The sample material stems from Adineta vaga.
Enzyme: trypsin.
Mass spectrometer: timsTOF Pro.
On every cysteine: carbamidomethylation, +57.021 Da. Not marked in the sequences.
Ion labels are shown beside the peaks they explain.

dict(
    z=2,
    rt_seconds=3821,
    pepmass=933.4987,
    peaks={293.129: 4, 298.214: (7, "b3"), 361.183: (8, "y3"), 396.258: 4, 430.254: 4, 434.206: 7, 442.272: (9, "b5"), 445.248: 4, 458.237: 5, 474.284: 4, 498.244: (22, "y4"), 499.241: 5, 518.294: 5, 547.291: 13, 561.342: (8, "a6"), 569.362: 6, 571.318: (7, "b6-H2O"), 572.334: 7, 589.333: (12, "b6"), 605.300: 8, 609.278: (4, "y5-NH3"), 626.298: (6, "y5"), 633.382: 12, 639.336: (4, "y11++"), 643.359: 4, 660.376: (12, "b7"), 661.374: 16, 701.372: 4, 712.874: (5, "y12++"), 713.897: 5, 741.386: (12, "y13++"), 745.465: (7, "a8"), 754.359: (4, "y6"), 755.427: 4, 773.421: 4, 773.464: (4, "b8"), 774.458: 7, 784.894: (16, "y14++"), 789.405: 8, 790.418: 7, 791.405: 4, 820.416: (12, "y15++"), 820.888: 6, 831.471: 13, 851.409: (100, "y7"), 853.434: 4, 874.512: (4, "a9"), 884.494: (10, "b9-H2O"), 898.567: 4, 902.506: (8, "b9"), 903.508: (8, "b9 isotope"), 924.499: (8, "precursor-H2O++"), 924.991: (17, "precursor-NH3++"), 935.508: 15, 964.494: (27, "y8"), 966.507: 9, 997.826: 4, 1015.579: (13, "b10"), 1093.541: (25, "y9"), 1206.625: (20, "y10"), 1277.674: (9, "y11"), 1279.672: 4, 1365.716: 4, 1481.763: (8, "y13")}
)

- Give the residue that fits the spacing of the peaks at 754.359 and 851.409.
  The residue matching the gap of 97.050 is proline (P), residue mass 97.053.

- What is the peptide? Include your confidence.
  LLASGFALELPQQHADR
Chance of being right: 99%